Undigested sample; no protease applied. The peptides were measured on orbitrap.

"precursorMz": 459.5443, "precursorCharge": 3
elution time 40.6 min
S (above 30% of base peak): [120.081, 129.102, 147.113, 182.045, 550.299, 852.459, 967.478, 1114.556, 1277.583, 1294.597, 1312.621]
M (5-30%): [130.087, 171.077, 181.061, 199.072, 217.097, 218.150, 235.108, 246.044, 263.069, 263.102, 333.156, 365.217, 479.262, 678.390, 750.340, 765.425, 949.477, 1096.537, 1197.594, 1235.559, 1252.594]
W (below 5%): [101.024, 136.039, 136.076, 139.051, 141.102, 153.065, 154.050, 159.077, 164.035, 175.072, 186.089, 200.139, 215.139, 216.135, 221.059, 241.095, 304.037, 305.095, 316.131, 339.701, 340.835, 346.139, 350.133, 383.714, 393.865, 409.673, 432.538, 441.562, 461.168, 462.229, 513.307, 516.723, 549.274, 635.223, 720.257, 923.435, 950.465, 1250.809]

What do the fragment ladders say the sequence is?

Taking the precursor at m/z 459.5443 with its charge of 3+, we get a neutral mass of 1375.611 Da.

Here is the y series, read from the C-terminus and starting from water plus a proton (19.018):
y1 147.113: +128.095 = K
y2 218.150: +71.037 = A
y3 365.217: +147.067 = F
y4 479.262: +114.045 = N
y5 550.299: +71.037 = A
y6 678.390: +128.091 = K
y7 765.425: +87.035 = S
y8 852.459: +87.034 = S
y9 967.478: +115.019 = D
y10 1114.556: +147.078 = F
Subtracting the last y ion from MH+: 262.06 = a mass that would fit D + M(+15.99), or M + M

Result: (262.06 Da)FDSSKANFAK, incomplete where a mass is shown.

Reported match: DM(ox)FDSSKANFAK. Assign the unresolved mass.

DM(ox) weighs 262.062, for the gap of 262.06.
Its calculated mass is 1375.608 Da, and the precursor gives 1375.611.

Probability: 99%
Labelled peaks: 147.113 [y1] | 218.150 [y2] | 365.217 [y3] | 479.262 [y4] | 550.299 [y5] | 678.390 [y6] | 339.701 [y6(2+)] | 765.425 [y7] | 852.459 [y8] | 967.478 [y9] | 1114.556 [y10] | 263.069 [b2] | 129.102 [y1-H2O] | 130.087 [y1-NH3] | 200.139 [y2-H2O] | 949.477 [y9-H2O] | 950.465 [y9-NH3] | 1096.537 [y10-H2O] | 549.274 [y10-NH3(2+)] | 1197.594 [y11-CH4SO] | 199.072 [b2-CH4SO] | 346.139 [b3-CH4SO] | 461.168 [b4-CH4SO] | 175.072 [internal-SS] | 186.089 [internal-AN] | 216.135 [internal-SK] | 235.108 [internal-FD-CO] | 263.102 [internal-FD] | 333.156 [internal-ANF] | 350.133 [internal-FDS] | 120.081 [imm F]